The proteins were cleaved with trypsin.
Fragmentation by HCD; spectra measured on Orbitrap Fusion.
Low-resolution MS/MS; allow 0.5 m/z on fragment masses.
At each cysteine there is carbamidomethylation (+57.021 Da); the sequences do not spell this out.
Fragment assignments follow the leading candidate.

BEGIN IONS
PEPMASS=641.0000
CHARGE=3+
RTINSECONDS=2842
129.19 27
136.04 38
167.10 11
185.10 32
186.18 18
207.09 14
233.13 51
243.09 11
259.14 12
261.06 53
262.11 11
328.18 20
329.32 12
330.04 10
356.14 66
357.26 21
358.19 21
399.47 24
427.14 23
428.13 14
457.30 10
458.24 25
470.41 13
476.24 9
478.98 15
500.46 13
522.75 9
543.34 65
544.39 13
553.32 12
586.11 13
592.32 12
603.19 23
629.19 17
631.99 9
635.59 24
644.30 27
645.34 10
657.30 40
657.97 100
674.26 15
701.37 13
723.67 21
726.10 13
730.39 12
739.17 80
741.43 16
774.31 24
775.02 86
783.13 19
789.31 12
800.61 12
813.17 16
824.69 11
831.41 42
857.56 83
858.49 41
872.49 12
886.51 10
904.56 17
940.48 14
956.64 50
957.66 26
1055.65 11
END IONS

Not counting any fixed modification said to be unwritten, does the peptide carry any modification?
No, none to report.

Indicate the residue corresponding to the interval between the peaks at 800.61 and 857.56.
Observed difference: 56.95. Matching residue: glycine (G). Residue mass: 57.02.

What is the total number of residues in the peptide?
Peptide length = 20 residues.

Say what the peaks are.
543.34 y6, 644.30 y7 +T, 800.61 y9 +GV, 857.56 y10 +G, 956.64 y11 +V, 478.98 y11^2+, 1055.65 y12 +V, 629.19 y14^2+ +SN, 657.30 y15^2+ +G, 739.17 y16^2+ +Y, 774.31 y17^2+ +A, 129.19 y1-H2O, 356.14 b3-H2O, 427.14 b4-H2O, 233.13 a2, 243.09 b2-H2O or y3-H2O, 261.06 y3 or b2, 831.41 y18^2+ or b17^2+, 136.04 Imm-Y, 357.26 b3-H2O 13C, 544.39 y6 13C, 645.34 y7 13C, 858.49 y10 13C, 957.66 y11 13C

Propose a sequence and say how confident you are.
EMIAYGSNVVGGVTPGKGGK [almost certain]

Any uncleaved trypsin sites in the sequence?
Missed sites: 1, after K17.

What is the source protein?
Succinate--CoA ligase [ADP-forming] subunit alpha (mtkB, A0A1S1P988), residues 27 to 46.

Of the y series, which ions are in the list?
y6, y7, y9, y10, y11, y12, y14, y15, y16 and y17.